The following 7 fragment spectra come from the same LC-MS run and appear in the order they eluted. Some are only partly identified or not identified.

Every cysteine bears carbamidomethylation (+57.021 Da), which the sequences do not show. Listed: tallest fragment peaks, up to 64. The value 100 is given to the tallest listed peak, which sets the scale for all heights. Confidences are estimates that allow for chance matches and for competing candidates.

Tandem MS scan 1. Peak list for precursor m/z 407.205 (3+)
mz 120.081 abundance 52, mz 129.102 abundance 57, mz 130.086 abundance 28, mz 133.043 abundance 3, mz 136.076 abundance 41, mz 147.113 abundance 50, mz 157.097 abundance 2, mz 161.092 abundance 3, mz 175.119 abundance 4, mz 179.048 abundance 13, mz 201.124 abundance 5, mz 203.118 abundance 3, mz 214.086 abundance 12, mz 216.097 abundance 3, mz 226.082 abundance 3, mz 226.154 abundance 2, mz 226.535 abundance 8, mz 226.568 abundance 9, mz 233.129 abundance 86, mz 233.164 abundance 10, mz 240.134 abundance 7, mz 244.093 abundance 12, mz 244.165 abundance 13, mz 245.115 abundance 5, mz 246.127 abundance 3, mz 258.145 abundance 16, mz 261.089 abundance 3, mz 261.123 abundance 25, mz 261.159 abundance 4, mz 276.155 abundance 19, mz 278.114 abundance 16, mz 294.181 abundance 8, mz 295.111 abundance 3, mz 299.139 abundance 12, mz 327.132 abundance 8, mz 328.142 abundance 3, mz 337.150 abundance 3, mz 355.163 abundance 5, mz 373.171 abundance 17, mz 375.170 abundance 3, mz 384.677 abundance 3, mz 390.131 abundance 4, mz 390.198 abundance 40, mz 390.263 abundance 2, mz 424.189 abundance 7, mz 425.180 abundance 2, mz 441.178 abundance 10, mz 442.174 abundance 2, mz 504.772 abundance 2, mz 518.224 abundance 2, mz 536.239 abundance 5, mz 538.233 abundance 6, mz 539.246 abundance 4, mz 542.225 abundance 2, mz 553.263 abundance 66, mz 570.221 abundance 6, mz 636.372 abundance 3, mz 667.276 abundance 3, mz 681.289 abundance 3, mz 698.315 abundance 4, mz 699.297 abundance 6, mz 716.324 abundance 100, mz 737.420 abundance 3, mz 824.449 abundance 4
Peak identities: 147.113 (y1+), 244.165 (y2+), 636.372 (y5+), 737.420 (y6+), 824.449 (y7+), 295.111 (b2+), 129.102 (y1-H2O+), 130.086 (y1-NH3+), 226.154 (y2-H2O+), 390.198 (y3-NH3+), 667.276 (b6-H2O+), 120.081 (imm. F), 136.076 (imm. Y)
Peptide matches:
  FM[Oxidation]TSTTKYPK [0.99]
Theoretical neutral mass: 1218.5955 Da
Protein match: ABC-type sugar transport system, periplasmic component (Ferpe_0452, H9UAP9)
Residues the ladder does not order: F1-M2, T6-Y8

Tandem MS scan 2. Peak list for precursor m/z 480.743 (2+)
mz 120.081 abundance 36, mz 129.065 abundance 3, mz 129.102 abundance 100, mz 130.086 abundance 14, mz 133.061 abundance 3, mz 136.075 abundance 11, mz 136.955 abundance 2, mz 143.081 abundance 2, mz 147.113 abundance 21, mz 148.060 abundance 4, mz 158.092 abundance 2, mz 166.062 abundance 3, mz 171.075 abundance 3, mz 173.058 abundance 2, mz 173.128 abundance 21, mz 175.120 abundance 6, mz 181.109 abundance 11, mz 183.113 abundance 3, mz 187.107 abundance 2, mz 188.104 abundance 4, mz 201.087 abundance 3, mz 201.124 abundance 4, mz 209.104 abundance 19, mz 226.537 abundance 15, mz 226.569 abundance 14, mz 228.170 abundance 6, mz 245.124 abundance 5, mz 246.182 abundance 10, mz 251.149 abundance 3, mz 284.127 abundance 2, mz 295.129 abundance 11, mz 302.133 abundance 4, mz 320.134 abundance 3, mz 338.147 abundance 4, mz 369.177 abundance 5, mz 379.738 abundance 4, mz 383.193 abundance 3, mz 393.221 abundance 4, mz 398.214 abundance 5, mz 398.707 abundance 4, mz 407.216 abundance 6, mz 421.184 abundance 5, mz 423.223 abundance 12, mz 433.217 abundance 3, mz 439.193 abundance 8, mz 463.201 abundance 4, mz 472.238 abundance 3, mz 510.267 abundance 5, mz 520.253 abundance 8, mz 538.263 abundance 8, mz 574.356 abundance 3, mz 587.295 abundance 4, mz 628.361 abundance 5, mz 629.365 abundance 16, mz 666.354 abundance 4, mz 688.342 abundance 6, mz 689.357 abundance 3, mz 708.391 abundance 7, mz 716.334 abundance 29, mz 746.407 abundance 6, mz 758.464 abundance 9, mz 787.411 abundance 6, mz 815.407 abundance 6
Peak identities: 148.060 (y1+), 295.129 (y2+), 423.223 (y3+), 209.104 (b2+), 338.147 (b3+), 439.193 (b4+), 538.263 (b5+), 666.354 (b6+), 407.216 (b7++), 320.134 (b3-H2O+), 421.184 (b4-H2O+), 520.253 (b5-H2O+), 398.214 (b7-H2O++), 398.707 (b7-NH3++), 181.109 (a2+), 510.267 (a5+), 302.133 (internal AET), 120.081 (imm. F)
Peptide matches:
  HAETVKFE [0.99]
Theoretical neutral mass: 959.4712 Da
Protein match: Uncharacterized protein (Ferpe_1343, H9UD27)
Residues the ladder does not order: H1-A2

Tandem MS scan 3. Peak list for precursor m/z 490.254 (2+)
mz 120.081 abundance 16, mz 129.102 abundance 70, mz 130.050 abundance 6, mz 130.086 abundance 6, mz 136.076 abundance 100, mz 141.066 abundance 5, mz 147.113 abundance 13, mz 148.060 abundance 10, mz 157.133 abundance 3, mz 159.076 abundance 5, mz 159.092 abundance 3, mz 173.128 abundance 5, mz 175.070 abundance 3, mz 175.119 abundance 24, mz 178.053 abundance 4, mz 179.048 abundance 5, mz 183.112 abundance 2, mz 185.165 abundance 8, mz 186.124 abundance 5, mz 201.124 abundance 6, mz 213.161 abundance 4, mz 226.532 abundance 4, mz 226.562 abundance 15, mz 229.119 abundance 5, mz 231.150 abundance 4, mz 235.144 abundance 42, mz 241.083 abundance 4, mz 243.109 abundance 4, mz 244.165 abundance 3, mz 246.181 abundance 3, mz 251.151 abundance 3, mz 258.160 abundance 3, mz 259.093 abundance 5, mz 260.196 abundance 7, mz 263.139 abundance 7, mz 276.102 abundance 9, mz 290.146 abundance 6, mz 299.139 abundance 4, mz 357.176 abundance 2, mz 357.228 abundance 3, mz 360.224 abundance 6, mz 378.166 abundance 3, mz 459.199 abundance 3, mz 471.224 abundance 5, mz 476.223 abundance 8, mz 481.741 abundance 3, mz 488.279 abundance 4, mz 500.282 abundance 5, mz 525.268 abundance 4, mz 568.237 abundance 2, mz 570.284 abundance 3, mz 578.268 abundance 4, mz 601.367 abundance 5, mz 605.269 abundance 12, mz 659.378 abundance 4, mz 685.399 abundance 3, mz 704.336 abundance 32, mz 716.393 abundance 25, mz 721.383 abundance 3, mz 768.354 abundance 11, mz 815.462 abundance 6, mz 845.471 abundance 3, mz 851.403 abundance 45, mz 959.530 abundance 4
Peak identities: 175.119 (y1+), 290.146 (y2+), 476.223 (y3+), 605.269 (y4+), 704.336 (y5+), 851.403 (y6+), 459.199 (y3-NH3+), 258.160 (b2-H2O+), 357.228 (b3-H2O+), 481.741 (precursor-NH3++), 120.081 (imm. F), 159.092 (imm. W)
Peptide matches:
  KFVEWDR [0.99]
Theoretical neutral mass: 978.4923 Da
Protein match: ABC-type dipeptide transport system, periplasmic component (Ferpe_0761, H9UBI5)
Residues the ladder does not order: none

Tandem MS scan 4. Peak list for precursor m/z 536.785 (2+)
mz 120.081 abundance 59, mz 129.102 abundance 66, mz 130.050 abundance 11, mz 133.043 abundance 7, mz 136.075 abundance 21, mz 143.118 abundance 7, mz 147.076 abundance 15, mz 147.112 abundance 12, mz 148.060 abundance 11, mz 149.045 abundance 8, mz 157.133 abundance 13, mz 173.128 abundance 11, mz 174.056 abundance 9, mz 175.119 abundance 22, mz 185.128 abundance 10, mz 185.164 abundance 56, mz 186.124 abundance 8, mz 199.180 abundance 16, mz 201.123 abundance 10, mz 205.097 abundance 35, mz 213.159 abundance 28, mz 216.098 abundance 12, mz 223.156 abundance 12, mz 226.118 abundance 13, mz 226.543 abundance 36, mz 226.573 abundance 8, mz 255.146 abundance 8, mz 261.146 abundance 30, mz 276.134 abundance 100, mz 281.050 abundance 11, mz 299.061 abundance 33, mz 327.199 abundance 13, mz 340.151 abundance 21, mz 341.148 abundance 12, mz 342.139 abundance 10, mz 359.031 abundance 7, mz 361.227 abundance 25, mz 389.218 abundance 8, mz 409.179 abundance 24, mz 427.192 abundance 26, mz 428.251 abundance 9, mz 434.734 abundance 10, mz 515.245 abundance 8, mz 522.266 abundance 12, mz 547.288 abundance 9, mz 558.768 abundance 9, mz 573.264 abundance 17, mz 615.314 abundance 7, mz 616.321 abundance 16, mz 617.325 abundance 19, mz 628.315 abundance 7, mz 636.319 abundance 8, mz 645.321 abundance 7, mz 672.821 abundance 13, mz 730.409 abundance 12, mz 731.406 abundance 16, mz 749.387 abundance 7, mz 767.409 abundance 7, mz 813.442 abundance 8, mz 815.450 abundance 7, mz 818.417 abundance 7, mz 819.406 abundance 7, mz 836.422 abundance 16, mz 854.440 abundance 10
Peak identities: 645.321 (y7+), 213.159 (b2+), 327.199 (b3+), 428.251 (b4+), 767.409 (b8+), 854.440 (b9+), 201.123 (y2-H2O+), 749.387 (b8-H2O+), 836.422 (b9-H2O+), 185.164 (a2+)
Peptide matches:
  VINTPGANSIS [0.75]

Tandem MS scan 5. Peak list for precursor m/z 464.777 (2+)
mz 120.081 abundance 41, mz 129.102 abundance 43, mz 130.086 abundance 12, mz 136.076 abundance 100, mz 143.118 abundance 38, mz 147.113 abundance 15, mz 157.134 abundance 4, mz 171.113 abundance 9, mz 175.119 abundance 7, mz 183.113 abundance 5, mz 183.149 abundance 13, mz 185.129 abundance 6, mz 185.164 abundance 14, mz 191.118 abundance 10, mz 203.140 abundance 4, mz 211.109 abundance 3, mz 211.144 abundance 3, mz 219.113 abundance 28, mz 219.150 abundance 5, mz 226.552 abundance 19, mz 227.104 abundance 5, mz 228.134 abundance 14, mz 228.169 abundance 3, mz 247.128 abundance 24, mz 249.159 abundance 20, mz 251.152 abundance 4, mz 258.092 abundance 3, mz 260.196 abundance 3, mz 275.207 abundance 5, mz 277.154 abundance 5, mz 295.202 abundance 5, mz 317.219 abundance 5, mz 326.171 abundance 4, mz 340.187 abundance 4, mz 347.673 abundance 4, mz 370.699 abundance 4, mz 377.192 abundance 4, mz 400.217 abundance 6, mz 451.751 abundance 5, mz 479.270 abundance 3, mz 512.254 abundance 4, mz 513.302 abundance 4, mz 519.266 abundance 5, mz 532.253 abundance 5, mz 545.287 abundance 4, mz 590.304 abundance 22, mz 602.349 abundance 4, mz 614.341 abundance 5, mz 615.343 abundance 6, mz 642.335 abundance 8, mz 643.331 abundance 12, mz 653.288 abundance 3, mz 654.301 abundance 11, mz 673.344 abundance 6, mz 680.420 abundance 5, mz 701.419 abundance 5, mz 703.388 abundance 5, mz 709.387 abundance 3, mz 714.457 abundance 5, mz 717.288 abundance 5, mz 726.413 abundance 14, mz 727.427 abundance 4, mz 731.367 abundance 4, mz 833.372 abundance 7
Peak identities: 203.140 (y2+), 602.349 (y6+), 701.419 (y7+), 228.134 (b2+), 726.413 (b7+), 185.129 (y2-H2O+), 211.109 (b2-NH3+), 219.150 (b4-H2O++), 277.154 (b5-NH3++), 709.387 (b7-NH3+)
Peptide matches:
  INVKDVGLA [0.45]

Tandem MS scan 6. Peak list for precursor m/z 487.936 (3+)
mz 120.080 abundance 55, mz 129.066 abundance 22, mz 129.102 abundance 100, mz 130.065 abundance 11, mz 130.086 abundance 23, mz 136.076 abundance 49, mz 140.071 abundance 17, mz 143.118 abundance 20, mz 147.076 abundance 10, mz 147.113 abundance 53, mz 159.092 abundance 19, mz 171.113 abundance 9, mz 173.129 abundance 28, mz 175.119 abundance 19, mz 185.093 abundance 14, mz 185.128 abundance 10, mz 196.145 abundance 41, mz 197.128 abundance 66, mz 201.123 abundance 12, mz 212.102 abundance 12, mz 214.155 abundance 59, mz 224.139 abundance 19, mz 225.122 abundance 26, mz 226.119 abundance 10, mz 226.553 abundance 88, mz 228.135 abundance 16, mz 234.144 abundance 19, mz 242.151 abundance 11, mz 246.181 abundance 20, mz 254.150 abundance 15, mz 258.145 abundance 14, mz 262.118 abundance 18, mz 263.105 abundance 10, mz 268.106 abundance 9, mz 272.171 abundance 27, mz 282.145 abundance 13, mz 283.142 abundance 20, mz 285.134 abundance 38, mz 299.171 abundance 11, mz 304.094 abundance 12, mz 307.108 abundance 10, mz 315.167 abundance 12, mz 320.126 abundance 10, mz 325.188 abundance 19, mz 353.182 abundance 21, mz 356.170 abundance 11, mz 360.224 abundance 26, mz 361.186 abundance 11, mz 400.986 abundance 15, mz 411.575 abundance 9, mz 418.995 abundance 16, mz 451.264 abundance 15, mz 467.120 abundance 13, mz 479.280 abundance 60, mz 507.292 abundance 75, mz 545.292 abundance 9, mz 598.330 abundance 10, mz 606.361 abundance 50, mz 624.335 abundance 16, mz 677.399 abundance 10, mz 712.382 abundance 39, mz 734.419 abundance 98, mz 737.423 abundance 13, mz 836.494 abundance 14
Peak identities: 147.113 (y1+), 234.144 (y2+), 624.335 (y5+), 737.423 (y6+), 836.494 (y7+), 129.102 (y1-H2O+), 130.086 (y1-NH3+), 120.080 (imm. F)
Peptide matches:
  ETPNAIVIFKDSK [0.85]
Theoretical neutral mass: 1460.7875 Da
Protein match: Iron only hydrogenase large subunit (Ferpe_0857, H9UBS8)
Residues the ladder does not order: E1-I6, F9-D11

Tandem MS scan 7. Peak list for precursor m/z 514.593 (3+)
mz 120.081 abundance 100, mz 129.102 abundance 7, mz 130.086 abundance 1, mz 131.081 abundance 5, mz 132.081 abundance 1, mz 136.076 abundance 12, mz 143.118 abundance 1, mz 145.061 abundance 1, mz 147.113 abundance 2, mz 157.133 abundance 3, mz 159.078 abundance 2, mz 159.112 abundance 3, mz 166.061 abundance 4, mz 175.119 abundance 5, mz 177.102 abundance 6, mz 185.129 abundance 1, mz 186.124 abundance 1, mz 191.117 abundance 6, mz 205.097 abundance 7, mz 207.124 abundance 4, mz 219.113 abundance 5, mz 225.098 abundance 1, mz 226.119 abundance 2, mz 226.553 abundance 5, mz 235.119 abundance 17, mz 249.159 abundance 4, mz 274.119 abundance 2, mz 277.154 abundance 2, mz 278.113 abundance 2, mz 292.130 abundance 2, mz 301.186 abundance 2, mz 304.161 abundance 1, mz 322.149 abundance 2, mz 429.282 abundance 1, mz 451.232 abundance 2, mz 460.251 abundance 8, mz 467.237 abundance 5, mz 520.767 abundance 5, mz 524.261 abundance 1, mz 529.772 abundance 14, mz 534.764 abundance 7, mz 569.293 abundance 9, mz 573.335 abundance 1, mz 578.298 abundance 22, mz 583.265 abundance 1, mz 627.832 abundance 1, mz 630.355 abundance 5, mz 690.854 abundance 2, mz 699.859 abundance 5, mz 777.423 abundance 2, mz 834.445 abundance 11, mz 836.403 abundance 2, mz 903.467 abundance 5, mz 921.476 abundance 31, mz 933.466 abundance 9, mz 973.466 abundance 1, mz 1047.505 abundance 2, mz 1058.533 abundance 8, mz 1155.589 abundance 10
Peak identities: 147.113 (y1+), 301.186 (y3+), 429.282 (y4+), 933.466 (y8+), 467.237 (y8++), 1047.505 (y9+), 524.261 (y9++), 219.113 (b2+), 129.102 (y1-H2O+), 130.086 (y1-NH3+), 191.117 (a2+), 120.081 (imm. F), 136.076 (imm. Y)
Peptide matches:
  FALYNPDEYKGPK [0.95]
Theoretical neutral mass: 1540.7562 Da
Protein match: Aspartate 1-decarboxylase (panD, H9UDJ1)
Residues the ladder does not order: F1-A2, L3-Y4, P6-Y9, G11-P12

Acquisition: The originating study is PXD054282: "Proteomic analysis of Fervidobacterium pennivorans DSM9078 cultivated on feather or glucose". Species sampled: Fervidobacterium pennivorans DSM 9078. Experimental condition: strain: DSM 9078; genome: CP003260. Proteolysis was carried out with trypsin. Spectra were acquired on Orbitrap Exploris 480.